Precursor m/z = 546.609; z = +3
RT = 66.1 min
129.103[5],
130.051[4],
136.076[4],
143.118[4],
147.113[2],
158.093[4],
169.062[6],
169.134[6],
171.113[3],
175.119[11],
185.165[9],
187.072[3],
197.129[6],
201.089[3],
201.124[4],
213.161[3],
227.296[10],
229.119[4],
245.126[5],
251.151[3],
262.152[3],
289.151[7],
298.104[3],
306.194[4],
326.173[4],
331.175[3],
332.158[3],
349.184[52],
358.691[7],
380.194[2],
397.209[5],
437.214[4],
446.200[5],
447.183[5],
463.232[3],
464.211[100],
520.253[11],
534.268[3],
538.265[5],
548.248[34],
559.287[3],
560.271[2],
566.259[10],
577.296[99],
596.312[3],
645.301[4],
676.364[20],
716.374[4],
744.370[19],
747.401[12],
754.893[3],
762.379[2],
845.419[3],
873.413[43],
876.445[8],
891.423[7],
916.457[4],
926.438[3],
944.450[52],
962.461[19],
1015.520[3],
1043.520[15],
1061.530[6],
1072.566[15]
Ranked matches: {"EGELHPVEAVIDSSR": "99%"}
Mods: none
Theoretical neutral mass: 1636.8057 Da
Cleavages seen: 12 of 14
Matched peaks: 143.118 int AV-CO, 158.093 y1-NH3, 169.062 b2-H2O, 169.134 int PV-CO, 171.113 int AV, 175.119 y1, 185.165 int VI-CO, 187.072 b2, 197.129 int PV, 201.089 int EA, 201.124 int VE-CO, 213.161 int VI, 229.119 int VE, 245.126 y2-NH3, 251.151 int LH, 262.152 y2, 289.151 y5++, 298.104 b3-H2O, 326.173 int PVE, 331.175 y3-H2O, 332.158 b6++, 349.184 y3, 380.194 int ELH, 397.209 int PVEA, 437.214 b8-H2O++, 446.200 y4-H2O, 447.183 y4-NH3, 463.232 int HPVE, 464.211 y4, 538.265 a5, 548.248 b5-H2O, 559.287 y5-H2O, 560.271 y5-NH3, 566.259 b5, 577.296 y5, 596.312 y11-H2O++, 645.301 b6-H2O, 676.364 y6, 744.370 b7-H2O, 747.401 y7, 754.893 y14++, 762.379 b7, 873.413 b8-H2O, 876.445 y8, 891.423 b8, 944.450 b9-H2O, 962.461 b9, 1043.520 b10-H2O, 1061.530 b10, 1072.566 y10

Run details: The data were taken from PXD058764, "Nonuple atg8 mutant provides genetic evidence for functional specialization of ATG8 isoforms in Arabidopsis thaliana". Sample: Arabidopsis thaliana. Sample conditions: strain: Col-0; material: seedlings, 7-day-old; extract: streptavidin pull-down of biotinylated proteins, on-bead trypsin digest. Protease: trypsin. Acquisition: HCD on Orbitrap Exploris 480.